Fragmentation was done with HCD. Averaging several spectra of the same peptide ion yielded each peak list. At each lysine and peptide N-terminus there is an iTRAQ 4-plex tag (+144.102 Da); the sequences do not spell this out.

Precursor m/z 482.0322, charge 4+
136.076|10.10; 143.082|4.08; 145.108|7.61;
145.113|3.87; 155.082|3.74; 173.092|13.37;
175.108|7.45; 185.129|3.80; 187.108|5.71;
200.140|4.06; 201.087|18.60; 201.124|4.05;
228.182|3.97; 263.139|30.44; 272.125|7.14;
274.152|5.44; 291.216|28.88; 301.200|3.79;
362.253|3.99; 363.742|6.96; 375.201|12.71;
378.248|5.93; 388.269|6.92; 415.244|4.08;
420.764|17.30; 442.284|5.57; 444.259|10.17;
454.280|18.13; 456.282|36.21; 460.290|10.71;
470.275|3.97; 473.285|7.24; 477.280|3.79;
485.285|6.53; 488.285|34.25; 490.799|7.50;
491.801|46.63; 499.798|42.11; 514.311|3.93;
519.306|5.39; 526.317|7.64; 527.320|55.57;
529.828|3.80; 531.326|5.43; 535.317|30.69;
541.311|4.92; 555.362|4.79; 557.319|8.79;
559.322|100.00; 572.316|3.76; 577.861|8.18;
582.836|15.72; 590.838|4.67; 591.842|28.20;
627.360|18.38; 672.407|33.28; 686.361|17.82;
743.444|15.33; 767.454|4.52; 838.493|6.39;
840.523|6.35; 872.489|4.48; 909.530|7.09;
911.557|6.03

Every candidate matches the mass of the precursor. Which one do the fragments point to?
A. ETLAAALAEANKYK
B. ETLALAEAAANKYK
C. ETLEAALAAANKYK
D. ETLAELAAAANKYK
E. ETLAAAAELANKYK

ETLALAEAAANKYK, labeled B. b and y ion matches: 11 for A, 18 for B, 13 for C, 14 for D and 11 for E.

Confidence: near certain
Annotation: {"136.08": "imm Y", "143.08": "AA internal", "145.11": "cleaved tag", "173.09": "AE-CO internal", "185.13": "LA internal", "201.09": "AE internal", "272.13": "AEA internal", "274.15": "b1", "291.22": "y1", "363.74": "y3^2", "375.20": "b2", "420.76": "y4^2", "454.28": "y2", "456.28": "y5^2", "460.29": "a3", "470.28": "b3-H2O", "488.29": "b3", "491.80": "y6^2", "527.32": "y7^2", "531.33": "a4", "541.31": "b4-H2O", "559.32": "b4", "582.84": "y8-H2O^2", "591.84": "y8^2", "627.36": "y9^2", "672.41": "b5", "743.44": "b6", "767.45": "y12-NH3^2", "840.52": "y4", "872.49": "b7", "911.56": "y5"}